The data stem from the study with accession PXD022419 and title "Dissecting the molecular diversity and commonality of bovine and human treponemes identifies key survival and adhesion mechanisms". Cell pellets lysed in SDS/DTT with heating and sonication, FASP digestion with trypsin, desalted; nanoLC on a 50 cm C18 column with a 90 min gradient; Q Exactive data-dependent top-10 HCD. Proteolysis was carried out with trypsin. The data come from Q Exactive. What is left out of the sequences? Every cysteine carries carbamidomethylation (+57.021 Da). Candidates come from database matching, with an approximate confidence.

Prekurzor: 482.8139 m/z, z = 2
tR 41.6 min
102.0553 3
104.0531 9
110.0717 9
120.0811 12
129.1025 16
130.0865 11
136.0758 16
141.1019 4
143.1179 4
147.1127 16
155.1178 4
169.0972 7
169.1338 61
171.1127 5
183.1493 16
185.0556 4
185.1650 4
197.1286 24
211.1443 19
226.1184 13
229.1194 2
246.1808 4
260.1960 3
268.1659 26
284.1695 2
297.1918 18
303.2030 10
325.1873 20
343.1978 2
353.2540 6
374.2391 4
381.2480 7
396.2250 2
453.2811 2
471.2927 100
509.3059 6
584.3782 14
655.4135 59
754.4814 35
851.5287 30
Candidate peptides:
  LPVAIPAGVK: 0.99
Molecular formula: C46H81N11O11
Calculated monoisotopic mass: 963.6117 Da
Precursor mass error: +1.6 ppm
Intensity explained: 84%
Cleavages seen: 9 of 9
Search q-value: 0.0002
Order taken from the database: none
Marked peaks: y1 at 147.11, y2 at 246.18, y3 at 303.20, y4 at 374.24, y5 at 471.29, y6 at 584.38, y7 at 655.41, y8 at 754.48, y9 at 851.53, b2 at 211.14, b4 at 381.25, y1-18 at 129.10, y1-17 at 130.09, a2 at 183.15, a4 at 353.25, internal-PA-28 at 141.10, internal-VA-28 at 143.12, internal-PA at 169.10, internal-PV-28 at 169.13, internal-VA at 171.11, internal-PV at 197.13, internal-PAG at 226.12, internal-PVA at 268.17, internal-PAGV at 325.19